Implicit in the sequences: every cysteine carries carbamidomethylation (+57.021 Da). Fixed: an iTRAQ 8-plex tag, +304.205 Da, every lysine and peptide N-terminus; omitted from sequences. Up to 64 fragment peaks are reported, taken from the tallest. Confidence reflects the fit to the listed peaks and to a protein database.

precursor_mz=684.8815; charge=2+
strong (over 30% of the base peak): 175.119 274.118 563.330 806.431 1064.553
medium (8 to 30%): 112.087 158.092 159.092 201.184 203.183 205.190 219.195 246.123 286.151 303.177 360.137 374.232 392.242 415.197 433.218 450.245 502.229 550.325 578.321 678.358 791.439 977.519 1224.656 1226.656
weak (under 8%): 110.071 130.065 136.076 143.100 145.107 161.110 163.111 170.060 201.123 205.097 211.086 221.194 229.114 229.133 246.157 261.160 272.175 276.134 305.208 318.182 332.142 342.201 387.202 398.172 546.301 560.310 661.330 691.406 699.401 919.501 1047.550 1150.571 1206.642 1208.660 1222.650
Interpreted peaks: 112.087 imm R-NH3; 158.092 y1-NH3; 159.092 imm W; 175.119 y1; 205.097 int FG; 229.133 y2-NH3; 246.157 y2; 261.160 int IF; 276.134 int FGA; 286.151 y3-NH3; 303.177 y3; 318.182 int IFG; 342.201 int IDI; 392.242 b1; 415.197 int WID; 433.218 y4-NH3; 450.245 y4; 546.301 y5-NH3; 550.325 a2; 560.310 b2-H2O; 563.330 y5; 578.321 b2; 661.330 y6-NH3; 678.358 y6; 691.406 b3; 791.439 y7; 806.431 b4; 977.519 y8
Top candidate: SWIDIFGAR (confidence 99%)
Elemental formula: C57[13C]7H97N16[15N]O16
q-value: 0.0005
Taxon: Phaeodactylum tricornutum
Neutral mass: 1367.748 Da

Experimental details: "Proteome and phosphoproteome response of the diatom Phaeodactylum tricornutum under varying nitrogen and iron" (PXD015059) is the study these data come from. In terms of species, the sample is from Phaeodactylum tricornutum. Cleaved with trypsin. The measurements were made on LTQ Orbitrap Velos.